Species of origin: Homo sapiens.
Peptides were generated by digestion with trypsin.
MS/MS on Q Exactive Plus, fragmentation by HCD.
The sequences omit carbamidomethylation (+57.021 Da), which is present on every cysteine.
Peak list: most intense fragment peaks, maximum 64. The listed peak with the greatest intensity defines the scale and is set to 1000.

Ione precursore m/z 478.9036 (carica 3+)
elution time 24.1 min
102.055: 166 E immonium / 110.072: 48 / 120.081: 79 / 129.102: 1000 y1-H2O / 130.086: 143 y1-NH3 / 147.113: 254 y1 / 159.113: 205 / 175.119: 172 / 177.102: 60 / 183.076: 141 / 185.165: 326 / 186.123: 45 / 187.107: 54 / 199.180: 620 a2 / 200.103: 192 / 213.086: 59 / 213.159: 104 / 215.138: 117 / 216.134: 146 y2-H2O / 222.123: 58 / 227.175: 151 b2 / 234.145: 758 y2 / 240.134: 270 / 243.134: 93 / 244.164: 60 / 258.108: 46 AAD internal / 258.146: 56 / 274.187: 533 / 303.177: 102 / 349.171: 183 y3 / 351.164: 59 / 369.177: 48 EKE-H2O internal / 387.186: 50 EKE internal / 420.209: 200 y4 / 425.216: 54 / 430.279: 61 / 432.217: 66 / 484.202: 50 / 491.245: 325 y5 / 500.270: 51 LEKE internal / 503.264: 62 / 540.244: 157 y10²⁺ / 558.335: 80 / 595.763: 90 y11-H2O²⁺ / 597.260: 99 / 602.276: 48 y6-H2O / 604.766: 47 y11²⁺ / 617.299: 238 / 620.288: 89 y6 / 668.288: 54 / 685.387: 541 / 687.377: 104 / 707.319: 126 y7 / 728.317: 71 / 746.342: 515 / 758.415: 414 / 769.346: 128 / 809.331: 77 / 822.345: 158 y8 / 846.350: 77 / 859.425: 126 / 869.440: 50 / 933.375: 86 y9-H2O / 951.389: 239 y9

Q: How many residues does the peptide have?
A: Residue count: 13.

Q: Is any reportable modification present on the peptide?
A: The answer is no.

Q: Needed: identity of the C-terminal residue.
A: K (lysine).

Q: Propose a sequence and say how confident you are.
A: LLEKEDSEAADSK
How sure: 99%
Runners-up: none found
Another precursor seems to contribute: VLENAEGAR, charge 2, m/z 479.75; its peaks: y1 175.119, b2 213.159, y3 303.177, y4 432.217, y6 617.299, y7 746.342, y8 859.425